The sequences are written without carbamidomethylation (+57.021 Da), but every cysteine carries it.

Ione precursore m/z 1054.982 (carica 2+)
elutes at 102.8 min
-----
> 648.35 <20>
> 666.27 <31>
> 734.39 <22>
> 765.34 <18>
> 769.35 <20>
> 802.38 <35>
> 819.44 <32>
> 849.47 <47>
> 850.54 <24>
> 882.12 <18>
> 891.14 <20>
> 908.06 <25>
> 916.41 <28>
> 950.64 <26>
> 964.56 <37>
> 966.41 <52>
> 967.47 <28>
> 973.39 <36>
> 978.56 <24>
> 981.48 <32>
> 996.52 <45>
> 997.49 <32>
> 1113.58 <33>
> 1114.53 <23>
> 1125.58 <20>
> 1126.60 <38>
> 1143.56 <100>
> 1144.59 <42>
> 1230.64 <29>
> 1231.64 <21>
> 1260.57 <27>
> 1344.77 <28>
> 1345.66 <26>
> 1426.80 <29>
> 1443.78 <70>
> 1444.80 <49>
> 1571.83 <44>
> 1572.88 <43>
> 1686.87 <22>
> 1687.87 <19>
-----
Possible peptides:
* INTKYNDFFSNVQDQFE [0.99]
Modified residues: none | Formula: C95H133N23O32 | Calculated mass: 2107.9487 Da | Cleavages seen: 12 of 16 | Protein match: Cytochrome c oxidase subunit 6, mitochondrial (cox6, Q9UTF6) | Species: Schizosaccharomyces pombe
Marked peaks: 666.27 (y_5) | 765.34 (y_6) | 966.41 (y_8) | 1113.58 (y_9) | 1260.57 (y_10) | 891.14 (y_14²⁺) | 734.39 (b_6) | 849.47 (b_7) | 996.52 (b_8) | 1143.56 (b_9) | 1230.64 (b_10) | 1344.77 (b_11) | 1443.78 (b_12) | 1571.83 (b_13) | 1686.87 (b_14) | 908.06 (b_15²⁺) | 981.48 (b_16²⁺) | 648.35 (y_5-H2O) | 882.12 (y_14-H2O²⁺) | 978.56 (b_8-H2O) | 1125.58 (b_9-H2O) | 1126.60 (b_9-NH3) | 1426.80 (b_12-NH3) | 850.54 (b_7+i) | 967.47 (y_8+i) | 997.49 (b_8+i) | 1114.53 (y_9+i) | 1144.59 (b_9+i) | 1231.64 (b_10+i) | 1345.66 (b_11+i) | 1444.80 (b_12+i) | 1572.88 (b_13+i) | 1687.87 (b_14+i)

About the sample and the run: The specimen is from Schizosaccharomyces pombe OY26. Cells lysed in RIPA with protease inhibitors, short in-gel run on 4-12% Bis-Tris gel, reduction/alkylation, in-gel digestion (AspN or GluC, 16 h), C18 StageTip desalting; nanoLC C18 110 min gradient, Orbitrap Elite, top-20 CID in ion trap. Experimental condition: strain: oy26; material: whole cell lysate; extract: in-gel digest with GluC. Cleaved with Glu-C. Fragment spectra were generated by CID and measured on LTQ Orbitrap Elite. Expect fragment mass errors of up to 0.5 m/z.